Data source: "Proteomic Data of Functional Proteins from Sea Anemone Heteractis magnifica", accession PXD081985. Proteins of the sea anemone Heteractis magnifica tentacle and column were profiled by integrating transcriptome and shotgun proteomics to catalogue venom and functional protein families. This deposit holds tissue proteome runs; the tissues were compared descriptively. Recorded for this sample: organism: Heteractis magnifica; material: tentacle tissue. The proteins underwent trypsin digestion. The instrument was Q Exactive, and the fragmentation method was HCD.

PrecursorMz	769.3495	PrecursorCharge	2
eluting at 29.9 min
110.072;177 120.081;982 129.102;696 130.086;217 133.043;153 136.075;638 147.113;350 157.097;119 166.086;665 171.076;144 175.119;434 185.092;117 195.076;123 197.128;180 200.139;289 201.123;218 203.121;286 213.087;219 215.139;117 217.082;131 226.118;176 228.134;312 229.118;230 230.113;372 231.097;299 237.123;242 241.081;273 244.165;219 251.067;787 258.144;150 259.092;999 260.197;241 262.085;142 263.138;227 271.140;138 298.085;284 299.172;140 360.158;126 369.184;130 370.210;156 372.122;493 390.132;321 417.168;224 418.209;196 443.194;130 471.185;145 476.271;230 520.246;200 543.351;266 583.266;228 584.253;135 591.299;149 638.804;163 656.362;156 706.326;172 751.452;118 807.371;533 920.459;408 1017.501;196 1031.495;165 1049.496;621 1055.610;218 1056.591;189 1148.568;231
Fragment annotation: 147.113: y1 | 260.197: y2 | 476.271: y4 | 591.299: y5 | 706.326: y6 | 807.371: y7 | 920.459: y8 | 1049.496: y9 | 1148.568: y10 | 259.092: b2 | 390.132: b3 | 129.102: y1-H2O | 130.086: y1-NH3 | 1031.495: y9-H2O | 241.081: b2-H2O | 372.122: b3-H2O | 471.185: b4-H2O | 231.097: a2 | 360.158: internal EMV
Potential peptides: {"EEMVEITDDSELK": "99%"}
Elemental formula: C63H104N14O28S
Theoretical neutral mass: 1536.6865 Da
Share of listed intensity explained: 37%
Bonds covered: 10 of 12
Cleavage: one end was not made by the enzyme
Order not shown by the fragments: S10-E11